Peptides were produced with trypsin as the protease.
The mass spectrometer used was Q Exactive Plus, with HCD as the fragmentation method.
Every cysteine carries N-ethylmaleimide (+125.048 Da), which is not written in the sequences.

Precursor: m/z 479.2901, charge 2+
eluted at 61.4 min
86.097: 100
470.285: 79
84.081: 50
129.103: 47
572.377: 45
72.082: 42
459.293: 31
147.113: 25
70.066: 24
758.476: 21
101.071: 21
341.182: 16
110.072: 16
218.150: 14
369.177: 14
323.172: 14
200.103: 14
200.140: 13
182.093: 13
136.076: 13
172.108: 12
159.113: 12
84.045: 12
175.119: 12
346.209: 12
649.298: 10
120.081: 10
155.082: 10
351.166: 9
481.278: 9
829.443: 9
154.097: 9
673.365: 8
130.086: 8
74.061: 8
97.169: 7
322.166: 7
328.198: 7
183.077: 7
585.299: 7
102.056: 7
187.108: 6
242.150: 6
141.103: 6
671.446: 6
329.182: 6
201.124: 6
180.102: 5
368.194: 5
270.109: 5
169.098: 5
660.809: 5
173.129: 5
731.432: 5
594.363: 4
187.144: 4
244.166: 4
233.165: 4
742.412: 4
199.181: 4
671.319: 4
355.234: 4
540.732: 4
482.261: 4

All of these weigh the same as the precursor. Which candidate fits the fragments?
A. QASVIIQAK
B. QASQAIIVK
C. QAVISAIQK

Answer: A (QASVIIQAK).

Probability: 0.99
Ions assigned:
72.082 imm(V)
84.045 imm(Q-NH3)
84.081 imm(K-NH3)
86.097 imm(L/I)
101.071 a_1+
129.103 y_1-H2O+
130.086 y_1-NH3+
147.113 y_1+
159.113 SV-CO internal
169.098 SV-H2O internal
172.108 a_2+
182.093 b_2-H2O+
183.077 b_2-NH3+
187.108 SV internal
200.103 b_2+
200.140 y_2-H2O+
201.124 y_2-NH3+
218.150 y_2+
242.150 IQ internal
270.109 b_3-NH3+
328.198 y_3-H2O+
329.182 y_3-NH3+
346.209 y_3+
355.234 IIQ internal
368.194 b_4-H2O+
369.177 b_4-NH3+
459.293 y_4+
470.285 prec-H2O++
481.278 b_5-H2O+
482.261 b_5-NH3+
572.377 y_5+
594.363 b_6-H2O+
671.446 y_6+
758.476 y_7+